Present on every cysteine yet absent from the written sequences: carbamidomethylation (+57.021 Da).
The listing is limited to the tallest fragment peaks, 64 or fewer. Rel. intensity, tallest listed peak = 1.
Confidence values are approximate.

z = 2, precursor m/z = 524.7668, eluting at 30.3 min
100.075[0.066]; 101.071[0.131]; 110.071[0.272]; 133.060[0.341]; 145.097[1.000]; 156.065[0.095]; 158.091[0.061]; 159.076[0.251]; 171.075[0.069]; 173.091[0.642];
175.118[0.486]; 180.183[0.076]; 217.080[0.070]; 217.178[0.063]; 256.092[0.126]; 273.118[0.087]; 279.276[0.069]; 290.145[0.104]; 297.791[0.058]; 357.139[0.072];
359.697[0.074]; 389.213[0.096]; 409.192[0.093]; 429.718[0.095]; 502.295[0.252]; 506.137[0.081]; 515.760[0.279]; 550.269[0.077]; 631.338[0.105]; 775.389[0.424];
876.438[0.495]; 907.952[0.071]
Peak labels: a2 at 145.097; y1-NH3 at 158.091; internal TG at 159.076; b2 at 173.091; y1 at 175.118; internal SE at 217.080; y2-NH3 at 273.118; y2 at 290.145; y3 at 389.213; y8-H2O++ at 429.718; y4 at 502.295; precursor-H2O++ at 515.760; y5 at 631.338; y7 at 775.389; y8 at 876.438
Ranking:
  TATGSEIVDR (0.99)
Matched intensity: 71%

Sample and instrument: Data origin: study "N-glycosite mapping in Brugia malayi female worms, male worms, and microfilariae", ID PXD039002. The biological material was derived from Brugia malayi. The sample was digested using trypsin. Spectra were acquired by HCD fragmentation; the instrument was Q Exactive.